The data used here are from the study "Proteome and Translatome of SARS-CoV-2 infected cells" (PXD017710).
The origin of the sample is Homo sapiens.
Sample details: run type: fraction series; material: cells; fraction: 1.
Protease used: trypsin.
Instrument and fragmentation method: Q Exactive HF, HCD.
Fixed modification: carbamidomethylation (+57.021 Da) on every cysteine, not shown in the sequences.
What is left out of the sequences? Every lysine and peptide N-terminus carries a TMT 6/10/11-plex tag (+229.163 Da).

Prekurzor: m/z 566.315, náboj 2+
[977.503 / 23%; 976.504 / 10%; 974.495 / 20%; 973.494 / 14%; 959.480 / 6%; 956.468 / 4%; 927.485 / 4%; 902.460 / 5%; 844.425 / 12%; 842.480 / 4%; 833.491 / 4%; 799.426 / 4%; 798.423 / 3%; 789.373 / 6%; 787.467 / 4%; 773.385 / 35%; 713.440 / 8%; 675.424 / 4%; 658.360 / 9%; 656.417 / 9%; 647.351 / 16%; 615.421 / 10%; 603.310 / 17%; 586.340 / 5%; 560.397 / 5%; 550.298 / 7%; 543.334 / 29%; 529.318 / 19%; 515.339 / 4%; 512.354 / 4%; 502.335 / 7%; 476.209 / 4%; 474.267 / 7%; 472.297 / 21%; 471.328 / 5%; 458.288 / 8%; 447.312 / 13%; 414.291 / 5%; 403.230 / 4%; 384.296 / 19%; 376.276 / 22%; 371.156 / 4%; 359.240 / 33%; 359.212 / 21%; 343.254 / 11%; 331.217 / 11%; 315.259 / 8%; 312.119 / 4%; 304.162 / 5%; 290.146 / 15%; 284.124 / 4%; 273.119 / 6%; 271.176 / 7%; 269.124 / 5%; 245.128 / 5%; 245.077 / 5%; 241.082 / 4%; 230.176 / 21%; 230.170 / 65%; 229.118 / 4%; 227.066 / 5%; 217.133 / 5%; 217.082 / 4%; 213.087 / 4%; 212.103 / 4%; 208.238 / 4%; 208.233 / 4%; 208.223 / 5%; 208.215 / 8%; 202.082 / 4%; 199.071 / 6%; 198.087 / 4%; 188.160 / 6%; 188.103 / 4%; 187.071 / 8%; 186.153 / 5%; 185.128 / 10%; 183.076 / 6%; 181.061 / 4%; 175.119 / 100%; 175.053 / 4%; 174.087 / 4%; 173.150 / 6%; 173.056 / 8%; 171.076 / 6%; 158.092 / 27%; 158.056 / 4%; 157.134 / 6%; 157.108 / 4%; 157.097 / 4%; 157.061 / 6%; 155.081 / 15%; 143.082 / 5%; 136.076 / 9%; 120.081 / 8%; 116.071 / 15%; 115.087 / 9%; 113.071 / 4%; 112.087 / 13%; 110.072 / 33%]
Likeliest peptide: IADEDALR (confidence 99%)
Modified residues: only the fixed ones
Molecular formula: C45[13C]4H83N12[15N]O17
Monoisotopic mass: 1130.6134 Da
Backbone bonds with an ion: 7 of 7
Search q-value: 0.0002
Measured neutral mass: 1130.615 Da
Residues the ladder does not order: none
Marked peaks: 175.119 y1; 230.170 tag ion; 773.385 b5; 359.240 y3; 158.092 y1-NH3; 529.318 b3; 603.310 y5; 112.087 imm R-NH3; 844.425 b6; 343.254 b1; 658.360 b4; 315.259 a1; 474.267 y4; 271.176 y2-NH3; 789.373 y7; 414.291 b2; 157.108 y1-H2O